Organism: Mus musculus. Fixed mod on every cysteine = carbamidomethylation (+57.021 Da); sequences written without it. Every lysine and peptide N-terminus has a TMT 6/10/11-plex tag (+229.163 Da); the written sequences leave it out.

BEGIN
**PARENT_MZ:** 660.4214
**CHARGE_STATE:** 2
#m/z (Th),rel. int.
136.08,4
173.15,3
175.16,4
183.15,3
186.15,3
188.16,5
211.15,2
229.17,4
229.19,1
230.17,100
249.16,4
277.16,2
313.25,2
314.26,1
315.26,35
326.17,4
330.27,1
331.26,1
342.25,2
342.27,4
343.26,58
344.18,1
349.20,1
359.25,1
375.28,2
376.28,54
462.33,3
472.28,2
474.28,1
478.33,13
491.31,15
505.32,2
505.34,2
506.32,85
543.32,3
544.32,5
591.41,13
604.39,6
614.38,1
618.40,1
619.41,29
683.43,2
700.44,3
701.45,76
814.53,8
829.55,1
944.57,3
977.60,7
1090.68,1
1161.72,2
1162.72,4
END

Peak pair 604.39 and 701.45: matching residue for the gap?
That is a gap of 97.06, so it matches proline (P) (residue mass 97.05).

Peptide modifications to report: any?
Yes: deamidation on N6.

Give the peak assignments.
ion	m/z
y1+	376.28
y2+	491.31
y3+	604.39
y4+	701.45
y5+	814.53
y6+	977.60
b1+	343.26
b2+	506.32
b3+	619.41
b5+	829.55
b6+	944.57
y1-NH3+	359.25
y2-NH3+	474.28
y4-H2O+	683.43
a1+	315.26
a2+	478.33
a3+	591.41
int IP-CO	183.15
int IP	211.15
int YI-CO	249.16
int YI	277.16
int PLN[Deamidated]	326.17
Imm-Y	136.08
tag ion	230.17

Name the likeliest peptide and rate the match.
IYIPLN[Deamidated]K
Conf.: 0.99
Runners-up: none found

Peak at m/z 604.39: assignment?
Ion: y3+. m/z: 604.39. Corresponds to the last 3 residues (LNK), charge 1+.

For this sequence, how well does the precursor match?
The theoretical m/z is 660.4206, which gives an error of +1.2 ppm.

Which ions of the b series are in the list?
b1, b2, b3, b5 and b6.